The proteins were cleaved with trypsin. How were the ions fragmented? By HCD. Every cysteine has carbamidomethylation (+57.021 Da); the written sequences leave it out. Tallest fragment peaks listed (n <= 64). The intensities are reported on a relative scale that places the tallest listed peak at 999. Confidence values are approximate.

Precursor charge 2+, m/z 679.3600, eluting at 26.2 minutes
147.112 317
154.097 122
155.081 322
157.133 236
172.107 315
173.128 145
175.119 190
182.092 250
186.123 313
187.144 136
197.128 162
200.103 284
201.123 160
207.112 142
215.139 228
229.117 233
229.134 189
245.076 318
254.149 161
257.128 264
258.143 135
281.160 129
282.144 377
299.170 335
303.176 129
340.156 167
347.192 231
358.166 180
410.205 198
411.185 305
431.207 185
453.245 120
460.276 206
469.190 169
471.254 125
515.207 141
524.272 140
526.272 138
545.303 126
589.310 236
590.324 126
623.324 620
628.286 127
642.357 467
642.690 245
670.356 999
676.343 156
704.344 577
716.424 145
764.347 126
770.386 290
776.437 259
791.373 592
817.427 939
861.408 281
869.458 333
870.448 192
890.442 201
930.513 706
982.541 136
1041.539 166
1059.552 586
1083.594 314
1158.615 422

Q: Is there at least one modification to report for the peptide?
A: Yes, the following: deamidation on Q4.

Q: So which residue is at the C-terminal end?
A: Residue: lysine (K).

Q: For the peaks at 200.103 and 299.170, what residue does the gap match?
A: Peak-to-peak difference 99.067; matches valine (V), residue mass 99.068.

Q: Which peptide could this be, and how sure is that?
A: QAVQ(deam)ILDELAEK
Estimated confidence: fairly high

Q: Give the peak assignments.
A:
y1: 147.112
y3: 347.192
y4: 460.276
y5: 589.310
y6: 704.344
y7: 817.427
y8: 930.513
y9: 1059.552
y10: 1158.615
b2: 200.103
b3: 299.170
y2-H2O: 258.143
y9-H2O: 1041.539
b2-H2O: 182.092
b3-H2O: 281.160
b3-NH3: 282.144
b4-H2O: 410.205
b4-NH3: 411.185
b5-NH3: 524.272
a2: 172.107
prec-H2O++: 670.356
internal VQ(deam)-CO: 201.123
internal VQ(deam): 229.117
internal DE: 245.076

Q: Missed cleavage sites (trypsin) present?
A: No.